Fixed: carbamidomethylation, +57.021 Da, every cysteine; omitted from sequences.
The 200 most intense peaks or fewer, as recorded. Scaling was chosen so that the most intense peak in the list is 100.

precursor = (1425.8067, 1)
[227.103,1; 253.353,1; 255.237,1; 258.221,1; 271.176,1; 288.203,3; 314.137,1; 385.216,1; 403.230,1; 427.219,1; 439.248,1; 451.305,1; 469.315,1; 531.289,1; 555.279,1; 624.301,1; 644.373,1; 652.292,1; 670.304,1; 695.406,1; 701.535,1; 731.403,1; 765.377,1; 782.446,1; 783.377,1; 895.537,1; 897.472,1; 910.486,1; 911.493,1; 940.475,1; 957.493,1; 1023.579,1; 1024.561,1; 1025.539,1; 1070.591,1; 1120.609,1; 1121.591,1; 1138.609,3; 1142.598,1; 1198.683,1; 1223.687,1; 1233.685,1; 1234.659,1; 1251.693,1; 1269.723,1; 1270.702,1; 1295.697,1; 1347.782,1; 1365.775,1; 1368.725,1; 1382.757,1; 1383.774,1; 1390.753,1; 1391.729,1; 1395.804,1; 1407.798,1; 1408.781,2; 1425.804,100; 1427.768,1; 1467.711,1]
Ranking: {"INKLPESLQDIR": "99%"}
Mods: none; Mass error: +0.5 ppm; Cleavages seen: 9 of 11; Residues whose order the peaks leave open: I1-N2, P5-E6
Ion assignments: y2 288.203; y3 403.230; y4 531.289; y5 644.373; y6 731.403; y8 957.493; y9 1070.591; y10 1198.683; b4 469.315; b6 695.406; b7 782.446; b8 895.537; b9 1023.579; b10 1138.609; b11 1251.693; y8-NH3 940.475; y11-NH3 1295.697; b10-H2O 1120.609; b10-NH3 1121.591; b11-H2O 1233.685; b11-NH3 1234.659; prec-H2O 1407.798; prec-NH3 1408.781; prec 1425.804; int(PE) 227.103; int(PES) 314.137; int(LPES) 427.219; int(PESLQ) 555.279; int(PESLQD) 670.304

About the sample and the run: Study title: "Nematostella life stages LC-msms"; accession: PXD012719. The sample was sourced from Nematostella vectensis. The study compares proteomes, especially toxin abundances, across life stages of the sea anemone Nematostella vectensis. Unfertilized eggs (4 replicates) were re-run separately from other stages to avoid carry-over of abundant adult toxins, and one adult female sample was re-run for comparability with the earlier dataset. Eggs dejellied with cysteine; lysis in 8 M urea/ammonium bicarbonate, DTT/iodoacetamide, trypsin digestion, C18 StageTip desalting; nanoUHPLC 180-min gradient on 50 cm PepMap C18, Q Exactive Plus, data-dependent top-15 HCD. For digestion, trypsin was used. Fragments with a clear isotope pattern were recalculated as singly charged ions.